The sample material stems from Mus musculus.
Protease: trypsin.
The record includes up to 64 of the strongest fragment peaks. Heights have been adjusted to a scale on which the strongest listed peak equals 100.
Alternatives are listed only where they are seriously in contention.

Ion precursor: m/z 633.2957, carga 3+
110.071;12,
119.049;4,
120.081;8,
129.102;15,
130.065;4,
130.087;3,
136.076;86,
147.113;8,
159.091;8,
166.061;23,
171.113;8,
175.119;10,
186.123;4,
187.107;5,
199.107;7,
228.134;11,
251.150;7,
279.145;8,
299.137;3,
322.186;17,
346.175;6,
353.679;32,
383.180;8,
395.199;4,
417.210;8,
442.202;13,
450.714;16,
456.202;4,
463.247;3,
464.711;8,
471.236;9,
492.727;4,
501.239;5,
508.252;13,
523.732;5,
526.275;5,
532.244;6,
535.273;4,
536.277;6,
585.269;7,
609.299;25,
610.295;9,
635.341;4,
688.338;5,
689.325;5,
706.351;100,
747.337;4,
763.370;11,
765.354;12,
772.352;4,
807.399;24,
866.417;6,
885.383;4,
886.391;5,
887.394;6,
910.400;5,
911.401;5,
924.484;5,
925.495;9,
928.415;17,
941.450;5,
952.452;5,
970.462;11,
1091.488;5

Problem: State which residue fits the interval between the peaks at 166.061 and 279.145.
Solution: The gap amounts to 113.084; the matching residue is leucine or isoleucine (L/I) at residue mass 113.084.

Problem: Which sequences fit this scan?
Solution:
* [+27.9949]-HIKENDYYTPTGEFR (85%)
* other (15%)

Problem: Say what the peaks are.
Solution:
* 175.12 = y1
* 322.19 = y2
* 508.25 = y4
* 609.30 = y5
* 706.35 = y6
* 353.68 = y6²⁺
* 807.40 = y7
* 970.46 = y8
* 166.06 = b1
* 279.15 = b2
* 536.28 = b4
* 765.35 = b6
* 383.18 = b6²⁺
* 928.42 = b7
* 464.71 = b7²⁺
* 1091.49 = b8
* 688.34 = y6-H2O
* 689.33 = y6-NH3
* 395.20 = y7-H2O²⁺
* 952.45 = y8-H2O
* 747.34 = b6-H2O
* 910.40 = b7-H2O
* 456.20 = b7-NH3²⁺
* 251.15 = a2
* 171.11 = int TP-CO
* 199.11 = int TP
* 110.07 = immonium H
* 120.08 = immonium F
* 136.08 = immonium Y
* 911.40 = b7-H2O+i

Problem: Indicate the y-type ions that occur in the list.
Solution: y1, y2, y4, y5, y6, y7 and y8.